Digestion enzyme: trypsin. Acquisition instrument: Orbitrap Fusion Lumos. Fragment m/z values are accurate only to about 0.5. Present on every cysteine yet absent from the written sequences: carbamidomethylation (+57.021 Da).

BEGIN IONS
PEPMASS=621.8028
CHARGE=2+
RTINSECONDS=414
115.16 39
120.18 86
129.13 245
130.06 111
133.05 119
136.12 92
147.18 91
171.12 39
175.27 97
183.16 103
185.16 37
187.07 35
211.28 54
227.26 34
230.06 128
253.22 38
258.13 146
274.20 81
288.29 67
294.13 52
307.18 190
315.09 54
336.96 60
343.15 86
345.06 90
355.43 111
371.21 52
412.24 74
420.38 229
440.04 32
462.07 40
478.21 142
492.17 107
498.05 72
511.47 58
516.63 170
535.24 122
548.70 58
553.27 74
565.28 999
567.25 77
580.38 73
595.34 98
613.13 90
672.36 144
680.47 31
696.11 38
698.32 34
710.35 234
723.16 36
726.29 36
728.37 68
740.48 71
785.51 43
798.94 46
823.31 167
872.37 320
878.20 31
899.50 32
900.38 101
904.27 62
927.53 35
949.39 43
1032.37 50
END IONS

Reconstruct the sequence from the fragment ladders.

Given a precursor m/z of 621.8028 and a charge of 2+, the neutral mass equals 1241.591 Da.

y-ion series, C-terminus onward, starting at 19.018 (water plus a proton):
y1 147.18: +128.16 = K/Q
y2 307.18: +160.00 = C(+57.02)
y3 420.38: +113.20 = L/I
y4 535.24: +114.86 = D
y5 672.36: +137.12 = H
y6 785.51: +113.15 = L/I
y7 872.37: +86.86 = S
Intact peptide (MH+) less the final y ion: 370.23 = residues not identified by this step

The b series goes from the N-terminus, and its starting value is a proton (1.007):
b2 211.28: +210.27 = perhaps L/I + P (order unknown)
b3 371.21: +159.93 = C(+57.02)
b? 823.31: +452.10 = residues not identified by this step
Taking water and the last b ion from MH+ leaves 401.28 = residues not identified by this step

Sequence with mass gaps: {210.27}CSLHDLC(K/Q). L stands for leucine or isoleucine, which have the same mass.

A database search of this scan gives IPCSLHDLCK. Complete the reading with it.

- IP: calculated 210.137, observed 210.27
Calculated mass 1241.590 Da; observed 1241.591 Da.

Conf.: secure
Fragment matches: [(129.13, "y1-H2O"), (147.18, "y1"), (183.16, "a2"), (211.28, "b2"), (307.18, "y2"), (343.15, "a3"), (371.21, "b3"), (420.38, "y3"), (535.24, "y4"), (553.27, "b5-H2O"), (565.28, "y9 2+"), (613.13, "precursor-H2O 2+"), (672.36, "y5"), (680.47, "a6"), (785.51, "y6"), (823.31, "b7"), (872.37, "y7")]